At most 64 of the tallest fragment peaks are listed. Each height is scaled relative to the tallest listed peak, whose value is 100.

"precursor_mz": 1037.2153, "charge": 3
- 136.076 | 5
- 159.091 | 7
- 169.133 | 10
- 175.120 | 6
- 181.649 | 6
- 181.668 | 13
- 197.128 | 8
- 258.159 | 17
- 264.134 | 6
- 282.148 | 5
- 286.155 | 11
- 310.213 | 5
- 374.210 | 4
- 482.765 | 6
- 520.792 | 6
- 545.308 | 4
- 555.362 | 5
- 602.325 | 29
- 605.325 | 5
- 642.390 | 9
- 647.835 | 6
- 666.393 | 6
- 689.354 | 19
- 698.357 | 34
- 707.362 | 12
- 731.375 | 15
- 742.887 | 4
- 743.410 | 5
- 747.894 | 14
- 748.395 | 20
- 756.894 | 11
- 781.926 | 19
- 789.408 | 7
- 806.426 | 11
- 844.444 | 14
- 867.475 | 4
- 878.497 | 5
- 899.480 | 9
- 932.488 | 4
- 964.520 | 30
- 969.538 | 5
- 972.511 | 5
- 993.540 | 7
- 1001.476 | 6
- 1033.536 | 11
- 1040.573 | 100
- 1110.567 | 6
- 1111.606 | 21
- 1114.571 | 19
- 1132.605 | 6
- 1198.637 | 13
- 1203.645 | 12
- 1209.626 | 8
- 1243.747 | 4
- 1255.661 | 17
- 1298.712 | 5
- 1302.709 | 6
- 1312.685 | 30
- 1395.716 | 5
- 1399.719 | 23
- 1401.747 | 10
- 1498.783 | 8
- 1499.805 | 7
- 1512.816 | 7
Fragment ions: y_10+ at 1040.573, b_12-H2O++ at 698.357, b_11+ at 1312.685, y_6+ at 602.325, y_15+ at 1399.719, y_11+ at 1111.606, b_13-NH3++ at 748.395, b_9+ at 1114.571, a_2+ at 258.159, y_13+ at 1255.661, y_7+ at 731.375, b_13-H2O++ at 747.894, y_8+ at 844.444, y_12+ at 1198.637, b_12++ at 707.362, b_14++ at 806.426, b_13++ at 756.894, b_2+ at 286.155, internal-PV-CO at 169.133, b_16++ at 899.480, y_16+ at 1498.783, internal-PV at 197.128, b_6+ at 789.408, immonium W at 159.091, b_8+ at 1001.476, y_1+ at 175.120, b_11-H2O++ at 647.835, y_10++ at 520.792, internal-PVL at 310.213, b_12-H2O+ at 1395.716, y_5+ at 545.308
Peptide: WVFEARPDLPTTVVVSGGSAPVLEGPSSVR - secure
Mods: none
Formula: C140H221N37O43
Bonds covered: 19 of 29
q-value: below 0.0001
From protein: ESX-5 secretion system protein EccD5 (eccD5, P9WNP9)
Residues: 318-347
Protein's organism: Mycobacterium tuberculosis
Stretches of unproven order: W1-V2, F3-R6, P7-D8, P10-T11, P21-V22, P26-V29

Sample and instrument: The sample derives from Mycobacterium tuberculosis H37Rv. The protease here was trypsin. Measurements were performed with Orbitrap Eclipse as the instrument.